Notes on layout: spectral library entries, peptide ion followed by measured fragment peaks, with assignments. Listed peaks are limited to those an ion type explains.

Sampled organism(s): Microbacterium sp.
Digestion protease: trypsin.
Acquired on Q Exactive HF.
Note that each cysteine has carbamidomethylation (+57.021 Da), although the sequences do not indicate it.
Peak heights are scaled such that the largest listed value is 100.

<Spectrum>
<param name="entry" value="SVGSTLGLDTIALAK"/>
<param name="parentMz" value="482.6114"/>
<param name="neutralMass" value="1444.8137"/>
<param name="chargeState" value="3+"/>
<mz>129.103 147.113 159.113 187.108 201.124 218.150 331.234 402.274 515.359 616.406 731.430 901.533</mz>
<int>34 11 100 21 32 29 11 23 9 9 21 9</int>
<assignment>"y1-H2O" "y1" "a2" "b2" "y2-NH3" "y2" "y3" "y4" "y5" "y6" "y7" "y9"</assignment>
</Spectrum>
Posterior probability: 0.99

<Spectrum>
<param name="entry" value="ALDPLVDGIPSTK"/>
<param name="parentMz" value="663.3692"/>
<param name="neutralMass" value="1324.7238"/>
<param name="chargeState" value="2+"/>
<mz>129.102 130.087 147.113 157.134 183.149 185.092 185.128 185.165 211.144 213.087 213.160 229.118 230.150 248.161 286.140 300.155 310.212 326.171 335.192 383.192 414.234 425.239 432.245 510.294 513.796 545.332 595.346 602.351 609.364 717.377 798.436 816.446 929.532 1026.582 1141.610</mz>
<int>5 1 6 80 45 10 50 4 43 11 3 9 3 9 5 24 12 23 5 1 9 17 100 4 6 3 8 25 4 46 1 50 17 37 15</int>
<assignment>"y1-H2O" "y1-NH3" "y1" "a2" "internal PL-CO" "internal PS" "b2" "internal LV-CO" "internal PL" "internal DP" "internal LV" "internal LD" "y2-H2O" "y2" "internal DGI" "b3" "internal PLV" "internal LDP" "y3" "internal DGIP" "y4-H2O" "internal DPLV" "y4" "b5" "y10^2+" "y5" "internal PLVDGI" "y6" "b6" "y7" "y8-H2O" "y8" "y9" "y10" "y11"</assignment>
</Spectrum>
Posterior probability: 0.99

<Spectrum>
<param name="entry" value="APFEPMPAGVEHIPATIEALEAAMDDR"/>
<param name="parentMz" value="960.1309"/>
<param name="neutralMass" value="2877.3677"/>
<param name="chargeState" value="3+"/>
<mz>199.109 215.139 217.134 226.118 227.103 245.129 249.125 251.150 252.135 267.109 270.146 272.125 277.118 290.146 298.154 316.165 374.171 405.176 417.216 445.209 454.227 512.275 553.284 583.305 591.289 607.257 673.305 678.284 807.333 898.428 920.416 991.450 1120.496 1126.523 1233.572 1263.584 1334.632 1348.674 1376.663 1405.658 1484.707 1502.719 1615.784 1752.867</mz>
<int>2 2 11 2 2 13 2 2 3 3 6 7 3 21 8 16 21 2 9 34 3 2 5 2 9 3 3 11 11 2 8 12 15 14 5 7 6 4 10 2 2 100 4 2</int>
<assignment>"internal EP-CO" "internal TI" "internal PF-CO" "internal PAG" "internal EP" "internal PF" "internal FE-CO" "internal HI" "internal PAT-H2O" "internal EH" "internal PAT" "internal EAA" "internal FE" "y2" "b3-H2O" "b3" "internal PFE" "y3" "a4" "b4" "internal PAGVE" "internal PATIE" "internal PMPAGV" "internal PATIEA" "internal PAGVEH" "y5" "b6" "y6" "y7" "b9" "y8" "y9" "y10" "b11" "y11" "b12" "y12" "a13" "b13" "y13" "y14-H2O" "y14" "y15" "y16"</assignment>
</Spectrum>
Posterior probability: 0.99